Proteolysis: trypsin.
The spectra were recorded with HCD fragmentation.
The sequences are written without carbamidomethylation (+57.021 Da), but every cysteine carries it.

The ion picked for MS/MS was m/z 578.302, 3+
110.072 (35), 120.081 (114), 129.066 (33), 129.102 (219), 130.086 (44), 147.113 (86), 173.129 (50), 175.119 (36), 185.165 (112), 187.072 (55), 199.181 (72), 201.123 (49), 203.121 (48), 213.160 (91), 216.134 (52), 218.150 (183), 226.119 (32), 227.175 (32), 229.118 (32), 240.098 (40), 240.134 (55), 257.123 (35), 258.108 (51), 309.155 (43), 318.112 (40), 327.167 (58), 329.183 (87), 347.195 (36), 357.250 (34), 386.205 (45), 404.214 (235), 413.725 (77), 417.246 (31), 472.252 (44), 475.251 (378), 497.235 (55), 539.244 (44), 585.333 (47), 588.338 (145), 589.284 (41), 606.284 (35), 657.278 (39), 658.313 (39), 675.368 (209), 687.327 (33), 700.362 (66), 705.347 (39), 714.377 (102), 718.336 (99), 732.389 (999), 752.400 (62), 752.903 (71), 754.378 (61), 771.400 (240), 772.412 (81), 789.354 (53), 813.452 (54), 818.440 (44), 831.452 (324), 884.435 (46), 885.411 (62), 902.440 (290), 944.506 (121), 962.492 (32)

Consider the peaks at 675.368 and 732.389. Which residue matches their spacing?
The separation is 57.021, consistent with glycine (G) at residue mass 57.021.

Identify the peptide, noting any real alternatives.
SKQQIDAMVGSLAGEAK (0.99)

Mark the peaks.
y1 147.11, y2 218.15, y3 347.20, y4 404.21, y5 475.25, y6 588.34, y7 675.37, y8 732.39, y9 831.45, y10 962.49, b2 216.13, b4 472.25, b5 585.33, b6 700.36, b7 771.40, b7²⁺ 386.21, b8 902.44, y1-H2O 129.10, y1-NH3 130.09, y2-NH3 201.12, y3-H2O 329.18, y8-H2O 714.38, y9-H2O 813.45, b3-NH3 327.17, b7-NH3 754.38, b8-H2O 884.44, b8-NH3 885.41, internal AG 129.07, internal DA 187.07, internal ID 229.12, internal AGE-H2O 240.10, internal QQ 257.12, internal AGE 258.11, internal DAM 318.11